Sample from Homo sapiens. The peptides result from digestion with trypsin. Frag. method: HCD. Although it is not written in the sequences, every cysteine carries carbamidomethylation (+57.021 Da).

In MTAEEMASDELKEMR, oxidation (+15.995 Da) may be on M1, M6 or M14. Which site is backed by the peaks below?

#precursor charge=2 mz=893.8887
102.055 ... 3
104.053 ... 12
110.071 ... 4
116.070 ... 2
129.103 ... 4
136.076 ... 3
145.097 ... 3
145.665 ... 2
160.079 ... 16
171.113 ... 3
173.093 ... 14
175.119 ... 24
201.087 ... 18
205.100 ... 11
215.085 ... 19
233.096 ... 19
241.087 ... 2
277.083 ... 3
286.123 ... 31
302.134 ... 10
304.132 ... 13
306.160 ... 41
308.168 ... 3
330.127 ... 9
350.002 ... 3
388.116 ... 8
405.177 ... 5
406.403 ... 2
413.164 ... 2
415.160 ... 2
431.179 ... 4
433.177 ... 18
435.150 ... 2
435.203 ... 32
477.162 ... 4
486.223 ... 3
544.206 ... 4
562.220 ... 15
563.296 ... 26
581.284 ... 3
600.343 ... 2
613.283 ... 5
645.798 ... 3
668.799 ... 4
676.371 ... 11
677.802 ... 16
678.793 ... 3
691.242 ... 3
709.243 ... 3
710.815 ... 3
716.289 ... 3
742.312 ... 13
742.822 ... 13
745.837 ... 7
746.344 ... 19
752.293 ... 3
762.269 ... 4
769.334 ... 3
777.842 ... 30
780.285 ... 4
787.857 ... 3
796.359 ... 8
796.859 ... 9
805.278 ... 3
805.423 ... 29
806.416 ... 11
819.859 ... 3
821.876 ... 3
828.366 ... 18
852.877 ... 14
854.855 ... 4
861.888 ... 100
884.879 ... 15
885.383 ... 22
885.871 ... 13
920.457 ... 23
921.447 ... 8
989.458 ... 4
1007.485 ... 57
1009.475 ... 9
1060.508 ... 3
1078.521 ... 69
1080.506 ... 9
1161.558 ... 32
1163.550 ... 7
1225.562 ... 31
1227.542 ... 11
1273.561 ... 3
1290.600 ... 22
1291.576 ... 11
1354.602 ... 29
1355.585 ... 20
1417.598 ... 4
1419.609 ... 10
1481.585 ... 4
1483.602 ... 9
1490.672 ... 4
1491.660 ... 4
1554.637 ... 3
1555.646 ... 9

The site turns out to be M6: MTAEEM[+15.9949]ASDELKEMR. Evidence: y13++ at 777.842, y10 at 1225.562 and y11 at 1354.602. Fits M6. Does not fit M1. M6 fits y2 at 306.160, y8 at 1007.485 and y9 at 1078.521; the alternative, M14, fails to.

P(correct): 0.99
What each peak is:
- immonium E, 102.055
- immonium M, 104.053
- internal TA-CO, 145.097
- internal TA, 173.093
- y1, 175.119
- internal AE, 201.087
- a2, 205.100
- b2-H2O, 215.085
- b2, 233.096
- internal EM[+15.9949], 277.083
- b3-H2O, 286.123
- internal TAE, 302.134
- b3, 304.132
- y2, 306.160
- a4, 405.177
- b4-H2O, 415.160
- internal TAEE, 431.179
- b4, 433.177
- y3, 435.203
- internal AEEM[+15.9949], 477.162
- b5-H2O, 544.206
- b5, 562.220
- y4, 563.296
- y10-CH4SO++, 581.284
- y10++, 613.283
- y11-H2O++, 668.799
- y11++, 677.802
- b6-H2O, 691.242
- b6, 709.243
- b7-CH4SO, 716.289
- a7, 752.293
- b7-H2O, 762.269
- y13-NH3++, 769.334
- y13++, 777.842
- b7, 780.285
- y6, 805.423
- y14-NH3++, 819.859
- y14++, 828.366
- parent-CH4SO++, 861.888
- parent-H2O++, 884.879
- parent-NH3++, 885.383
- y7, 920.457
- y8, 1007.485
- y9-H2O, 1060.508
- y9, 1078.521
- y10-CH4SO, 1161.558
- y10, 1225.562
- y11-CH4SO, 1290.600
- y11, 1354.602
- y13-CH4SO, 1490.672